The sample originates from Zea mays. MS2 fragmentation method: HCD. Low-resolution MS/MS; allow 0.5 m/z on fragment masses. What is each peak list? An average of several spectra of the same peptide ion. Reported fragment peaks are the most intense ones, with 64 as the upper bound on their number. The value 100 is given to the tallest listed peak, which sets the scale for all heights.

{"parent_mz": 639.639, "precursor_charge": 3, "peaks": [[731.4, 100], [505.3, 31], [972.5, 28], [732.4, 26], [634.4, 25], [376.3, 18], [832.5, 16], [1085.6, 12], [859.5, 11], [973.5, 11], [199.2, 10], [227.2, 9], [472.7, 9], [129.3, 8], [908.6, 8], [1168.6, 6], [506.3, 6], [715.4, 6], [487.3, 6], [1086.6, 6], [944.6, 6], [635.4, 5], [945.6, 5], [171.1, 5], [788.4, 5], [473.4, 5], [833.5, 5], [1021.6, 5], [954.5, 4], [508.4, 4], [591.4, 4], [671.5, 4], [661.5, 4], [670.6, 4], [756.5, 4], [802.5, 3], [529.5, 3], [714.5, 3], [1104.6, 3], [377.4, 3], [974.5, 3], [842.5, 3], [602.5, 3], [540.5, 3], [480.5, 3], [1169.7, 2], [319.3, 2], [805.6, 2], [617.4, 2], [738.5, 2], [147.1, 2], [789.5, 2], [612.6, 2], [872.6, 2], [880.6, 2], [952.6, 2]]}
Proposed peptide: TDM(+15.99)TIHSGLLTPEEGGSR (99%)
Modifications: oxidation on M3 | Molecular formula: C78H129N23O31S | Share of listed intensity explained: 76% | Residues whose order the peaks leave open: D2-I5, G16-R18
Identified fragments:
m/z 199.2: b2-H2O
m/z 319.3: y3
m/z 376.3: y4
m/z 377.4: y4+i
m/z 473.4: y9^2
m/z 505.3: y5
m/z 506.3: y5+i
m/z 617.4: y6-NH3
m/z 634.4: y6
m/z 635.4: y6+i
m/z 670.6: y13^2
m/z 714.5: y7-NH3
m/z 715.4: b6
m/z 731.4: y7
m/z 732.4: y7+i
m/z 802.5: b7
m/z 832.5: y8
m/z 833.5: y8+i
m/z 859.5: b8
m/z 908.6: y17^2
m/z 954.5: b9-H2O
m/z 972.5: b9
m/z 973.5: b9+i
m/z 1085.6: b10
m/z 1086.6: b10+i
m/z 1168.6: b11-H2O
m/z 1169.7: b11-H2O+i